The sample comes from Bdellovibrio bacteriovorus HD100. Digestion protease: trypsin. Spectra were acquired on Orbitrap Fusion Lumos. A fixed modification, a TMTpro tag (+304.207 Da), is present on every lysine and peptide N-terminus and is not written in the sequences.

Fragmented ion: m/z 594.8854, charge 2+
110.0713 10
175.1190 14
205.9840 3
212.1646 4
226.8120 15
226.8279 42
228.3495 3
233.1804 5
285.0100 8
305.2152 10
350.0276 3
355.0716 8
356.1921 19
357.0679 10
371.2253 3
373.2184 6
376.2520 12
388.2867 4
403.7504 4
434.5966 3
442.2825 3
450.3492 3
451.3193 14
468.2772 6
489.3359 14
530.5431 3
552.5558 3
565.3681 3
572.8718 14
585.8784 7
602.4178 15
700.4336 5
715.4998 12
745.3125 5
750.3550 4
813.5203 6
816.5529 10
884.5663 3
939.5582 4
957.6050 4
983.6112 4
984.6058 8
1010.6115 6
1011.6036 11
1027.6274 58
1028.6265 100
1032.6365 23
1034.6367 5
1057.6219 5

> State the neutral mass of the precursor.
Neutral mass = 2 × (m/z − 1.00728) = 1187.756 Da.

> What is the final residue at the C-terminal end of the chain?
R (arginine).

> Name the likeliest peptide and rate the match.
ALILTPTR, 99%

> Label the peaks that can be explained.
356.1921 y3-NH3; 602.4178 b3; 175.1190 y1; 489.3359 b2; 715.4998 b4; 376.2520 b1; 305.2152 cleaved tag; 816.5529 b5; 585.8784 parent-H2O 2+; 813.5203 y7; 373.2184 y3; 700.4336 y6

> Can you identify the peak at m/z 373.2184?
The ion y3 accounts for m/z 373.2184: the last 3 residues (PTR), charge 1+.

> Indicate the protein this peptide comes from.
DEAD-box ATP-dependent RNA helicase RhpA (AZI85_11650, A0A150WCH5), residues 80 to 87 (shared; other genes: 1).

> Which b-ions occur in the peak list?
b1, b2, b3, b4 and b5.